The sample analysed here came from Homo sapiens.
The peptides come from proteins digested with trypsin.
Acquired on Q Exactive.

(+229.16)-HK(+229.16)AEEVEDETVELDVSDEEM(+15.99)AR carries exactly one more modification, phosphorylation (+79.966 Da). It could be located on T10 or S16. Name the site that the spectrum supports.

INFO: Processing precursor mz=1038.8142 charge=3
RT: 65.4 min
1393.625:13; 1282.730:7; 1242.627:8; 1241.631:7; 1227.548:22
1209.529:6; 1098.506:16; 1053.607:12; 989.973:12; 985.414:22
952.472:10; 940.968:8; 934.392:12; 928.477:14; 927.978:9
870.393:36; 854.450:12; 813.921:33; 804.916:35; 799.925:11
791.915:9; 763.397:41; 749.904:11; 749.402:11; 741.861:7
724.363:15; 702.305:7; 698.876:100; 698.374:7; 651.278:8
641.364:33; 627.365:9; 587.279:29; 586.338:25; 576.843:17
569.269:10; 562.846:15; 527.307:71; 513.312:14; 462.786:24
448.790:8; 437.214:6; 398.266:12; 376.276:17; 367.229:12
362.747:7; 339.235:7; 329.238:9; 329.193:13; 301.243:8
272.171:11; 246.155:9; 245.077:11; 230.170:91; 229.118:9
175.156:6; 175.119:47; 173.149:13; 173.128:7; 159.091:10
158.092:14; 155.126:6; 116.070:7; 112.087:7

Fits S16, not T10: b10++ at 813.921 and b12++ at 927.978. Answer: S16 ((+229.16)-HK(+229.16)AEEVEDETVELDVS(+79.97)DEEM(+15.99)AR).

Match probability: 98%
Matched peaks: immonium R-NH3 (112.087), y1-NH3 (158.092), y1 (175.119), internal EV (229.118), cleaved tag (230.170), internal ED (245.077), y2 (246.155), y3-CH4SO (329.193), a1 (339.235), b2++ (362.747), b1 (367.229), b3++ (398.266), b4++ (462.786), b5++ (527.307), b6++ (576.843), y5-CH4SO (587.279), b7++ (641.364), y5 (651.278), b8++ (698.876), y6-CH4SO (702.305), b9++ (763.397), b10-H2O++ (804.916), b10++ (813.921), b11-H2O++ (854.450), b12++ (927.978), b12++ iso1 (928.477), y8-H3PO4 (934.392), b5 (1053.607)